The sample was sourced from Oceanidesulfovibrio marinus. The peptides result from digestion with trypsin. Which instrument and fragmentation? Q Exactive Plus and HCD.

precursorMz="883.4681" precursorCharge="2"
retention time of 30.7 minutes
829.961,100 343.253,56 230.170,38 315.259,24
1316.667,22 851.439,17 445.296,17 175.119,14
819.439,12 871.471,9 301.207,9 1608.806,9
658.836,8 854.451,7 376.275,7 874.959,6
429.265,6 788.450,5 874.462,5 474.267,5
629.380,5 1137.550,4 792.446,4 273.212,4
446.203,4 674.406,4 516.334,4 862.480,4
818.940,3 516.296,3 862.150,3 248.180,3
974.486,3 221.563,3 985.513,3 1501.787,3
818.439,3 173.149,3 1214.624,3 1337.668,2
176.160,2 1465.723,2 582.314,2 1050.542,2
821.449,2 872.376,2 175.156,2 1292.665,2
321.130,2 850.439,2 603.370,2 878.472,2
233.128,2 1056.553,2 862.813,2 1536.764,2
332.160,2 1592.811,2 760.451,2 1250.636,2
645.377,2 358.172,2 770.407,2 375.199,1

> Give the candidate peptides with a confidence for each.
#1 [TMT6plex]-AQSLYSGNLEVAER: 0.99

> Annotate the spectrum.
y1: 175.119
whole tag: 230.170
a1: 273.212
b1: 301.207
y3-NH3: 358.172
y3: 375.199
b2: 429.265
y4: 474.267
b3: 516.296
b4: 629.380
b5: 792.446
precursor-H2O²⁺: 874.462
precursor-NH3²⁺: 874.959
y9: 974.486
b8: 1050.542
y10: 1137.550
y11: 1250.636
b10: 1292.665
y12: 1337.668
y13: 1465.723